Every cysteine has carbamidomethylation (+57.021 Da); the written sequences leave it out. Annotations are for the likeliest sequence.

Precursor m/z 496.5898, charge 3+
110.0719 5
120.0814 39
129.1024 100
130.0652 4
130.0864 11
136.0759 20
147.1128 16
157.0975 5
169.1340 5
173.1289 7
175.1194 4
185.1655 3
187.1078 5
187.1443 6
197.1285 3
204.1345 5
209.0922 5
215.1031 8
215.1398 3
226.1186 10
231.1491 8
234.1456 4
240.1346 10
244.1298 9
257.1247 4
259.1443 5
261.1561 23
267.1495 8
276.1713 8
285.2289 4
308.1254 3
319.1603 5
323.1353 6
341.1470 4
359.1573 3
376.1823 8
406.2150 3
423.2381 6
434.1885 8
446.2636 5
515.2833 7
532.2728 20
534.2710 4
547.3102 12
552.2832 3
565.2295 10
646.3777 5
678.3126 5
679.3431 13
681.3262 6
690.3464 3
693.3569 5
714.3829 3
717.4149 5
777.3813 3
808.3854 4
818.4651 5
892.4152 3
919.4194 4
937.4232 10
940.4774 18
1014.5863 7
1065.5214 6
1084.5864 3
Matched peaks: {"120.0814": "imm(F)", "129.1024": "y1-H2O", "130.0864": "y1-NH3", "147.1128": "y1", "244.1298": "y2-NH3", "259.1443": "b2-NH3", "261.1561": "y2", "276.1713": "b2", "359.1573": "y3-NH3", "376.1823": "y3", "406.2150": "b3-NH3", "423.2381": "b3", "532.2728": "y5", "552.2832": "int FFKE", "679.3431": "y6", "808.3854": "y7", "919.4194": "y8-H2O", "937.4232": "y8", "1065.5214": "y9"}
Possible peptides:
1. KFFKEEFGVDNK, probability 99%
Error: +1.3 ppm | Matched intensity: 52% | Bond coverage: 9 of 11 | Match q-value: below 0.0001 | Order taken from the database: K1-F2, G8-V9

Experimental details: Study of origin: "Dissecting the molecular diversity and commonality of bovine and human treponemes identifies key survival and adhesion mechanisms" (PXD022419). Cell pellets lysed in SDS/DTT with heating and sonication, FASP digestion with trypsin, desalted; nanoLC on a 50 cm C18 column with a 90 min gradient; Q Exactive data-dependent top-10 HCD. Conditions of this sample: organism: Treponema phagedenis; material: cell pellet. For digestion, trypsin was used. Measured on Q Exactive.